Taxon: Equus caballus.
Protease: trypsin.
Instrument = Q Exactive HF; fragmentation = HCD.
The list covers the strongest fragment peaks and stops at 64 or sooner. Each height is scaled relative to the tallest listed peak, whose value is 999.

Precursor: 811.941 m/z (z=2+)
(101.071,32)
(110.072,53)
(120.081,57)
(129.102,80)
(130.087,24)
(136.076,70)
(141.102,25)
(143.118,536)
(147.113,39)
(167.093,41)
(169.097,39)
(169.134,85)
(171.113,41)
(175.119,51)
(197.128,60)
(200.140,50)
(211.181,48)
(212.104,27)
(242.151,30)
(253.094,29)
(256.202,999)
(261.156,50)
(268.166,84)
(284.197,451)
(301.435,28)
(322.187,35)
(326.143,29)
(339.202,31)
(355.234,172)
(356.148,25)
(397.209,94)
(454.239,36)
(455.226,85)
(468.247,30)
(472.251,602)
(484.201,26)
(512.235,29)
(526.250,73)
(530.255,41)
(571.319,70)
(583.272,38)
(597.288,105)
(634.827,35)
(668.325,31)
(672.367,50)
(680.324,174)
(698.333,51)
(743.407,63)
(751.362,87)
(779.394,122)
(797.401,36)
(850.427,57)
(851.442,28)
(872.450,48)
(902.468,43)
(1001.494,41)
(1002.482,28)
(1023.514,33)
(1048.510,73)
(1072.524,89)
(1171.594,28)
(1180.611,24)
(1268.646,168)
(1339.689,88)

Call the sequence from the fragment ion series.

The precursor at m/z 811.941 with charge 2+ has a neutral mass of 1621.867 Da.

y fragments, read from the C-terminus, starting with one water and one proton (19.018):
y1 147.113: +128.095 = K
y2 261.156: +114.043 = N
y4 472.251: +211.095 = a gap that may be N + P (this step gives no order)
y5 571.319: +99.068 = V
y6 672.367: +101.048 = T
y7 743.407: +71.040 = A
y8 872.450: +129.043 = E
y9 1001.494: +129.044 = E
y10 1072.524: +71.030 = A
y11 1171.594: +99.070 = V
y12 1268.646: +97.052 = P
y13 1339.689: +71.043 = A
From the end of the y ladder to the whole peptide (MH+): 283.19 = an unread stretch

b ions read from the N-terminal end; the starting point is a proton (1.007):
b1 171.113: +170.106 = L/I with the terminal +57.02
b2 284.197: +113.084 = L/I
b3 355.234: +71.037 = A

Reading, N- to C-terminus: (cam)-LLAPVAEEATV(211.095 Da)NK (unresolved stretches are given as masses). L = Leu or Ile.

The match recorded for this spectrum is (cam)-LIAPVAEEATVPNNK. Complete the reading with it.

PN accounts for the 211.095 gap (calc. 211.096).
The whole peptide comes to 1621.868 Da, against 1621.867 measured.

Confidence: 85%
Marked peaks: 256.202 -> a(2); 472.251 -> y(4); 143.118 -> a(1); 284.197 -> b(2); 355.234 -> b(3); 1268.646 -> y(12); 597.288 -> internal-PVAEEA; 397.209 -> internal-PVAE; 1072.524 -> y(10); 1339.689 -> y(13); 169.134 -> internal-PV-28; 455.226 -> y(4)-17; 268.166 -> internal-APV; 129.102 -> y(1)-18; 526.250 -> internal-PVAEE; 571.319 -> y(5); 743.407 -> y(7); 197.128 -> internal-PV; 672.367 -> y(6); 261.156 -> y(2); 872.450 -> y(8); 171.113 -> b(1); 1001.494 -> y(9); 169.097 -> internal-AP; 147.113 -> y(1); 454.239 -> y(4)-18; 634.827 -> y(12)(2+); 339.202 -> internal-APVA; 1171.594 -> y(11); 212.104 -> internal-PN; 141.102 -> internal-AP-28; 130.087 -> y(1)-17